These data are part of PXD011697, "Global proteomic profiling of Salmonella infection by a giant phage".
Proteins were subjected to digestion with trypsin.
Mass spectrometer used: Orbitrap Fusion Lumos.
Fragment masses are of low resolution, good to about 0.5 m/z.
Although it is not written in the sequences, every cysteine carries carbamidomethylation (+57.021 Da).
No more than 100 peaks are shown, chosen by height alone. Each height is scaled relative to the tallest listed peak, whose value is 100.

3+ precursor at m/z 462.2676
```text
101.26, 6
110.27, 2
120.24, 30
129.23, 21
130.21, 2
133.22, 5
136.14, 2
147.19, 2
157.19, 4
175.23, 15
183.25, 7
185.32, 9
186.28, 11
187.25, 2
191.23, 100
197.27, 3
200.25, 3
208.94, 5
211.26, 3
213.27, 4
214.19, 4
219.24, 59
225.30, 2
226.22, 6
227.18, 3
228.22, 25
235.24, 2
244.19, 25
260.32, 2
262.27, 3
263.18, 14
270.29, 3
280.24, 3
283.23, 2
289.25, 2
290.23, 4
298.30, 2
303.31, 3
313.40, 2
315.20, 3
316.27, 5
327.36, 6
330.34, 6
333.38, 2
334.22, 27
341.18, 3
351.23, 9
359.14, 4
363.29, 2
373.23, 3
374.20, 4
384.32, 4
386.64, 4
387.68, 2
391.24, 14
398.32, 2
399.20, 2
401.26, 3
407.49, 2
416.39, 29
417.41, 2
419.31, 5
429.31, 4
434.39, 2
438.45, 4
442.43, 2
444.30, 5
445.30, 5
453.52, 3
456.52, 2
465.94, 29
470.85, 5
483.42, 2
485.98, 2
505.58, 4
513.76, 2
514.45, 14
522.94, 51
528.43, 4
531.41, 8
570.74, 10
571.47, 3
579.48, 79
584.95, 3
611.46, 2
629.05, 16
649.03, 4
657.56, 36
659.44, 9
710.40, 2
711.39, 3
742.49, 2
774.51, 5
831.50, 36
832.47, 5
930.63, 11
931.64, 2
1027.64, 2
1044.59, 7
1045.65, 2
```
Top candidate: AGVLNVGDKDLKR
Posterior probability: 0.99
Close rivals: n/a
Mods: none; Molecular formula: C59H105N19O19; Precursor error: -1.8 ppm; Matched intensity: 43%; Backbone bonds with an ion: 12 of 12; Observed mass: 1383.781 Da
Peak identities: 129.23 [b2] | 157.19 [y1-18] | 175.23 [y1] | 200.25 [a3] | 228.22 [b3] | 303.31 [y2] | 416.39 [y3] | 417.41 [y3+i] | 465.94 [y8^2] | 522.94 [y9^2] | 531.41 [y4] | 579.48 [y10^2] | 611.46 [b7] | 629.05 [y11^2] | 657.56 [y12^2] | 659.44 [y5] | 774.51 [y6] | 831.50 [y7] | 832.47 [y7+i] | 930.63 [y8] | 931.64 [y8+i] | 1044.59 [y9] | 1045.65 [y9+i]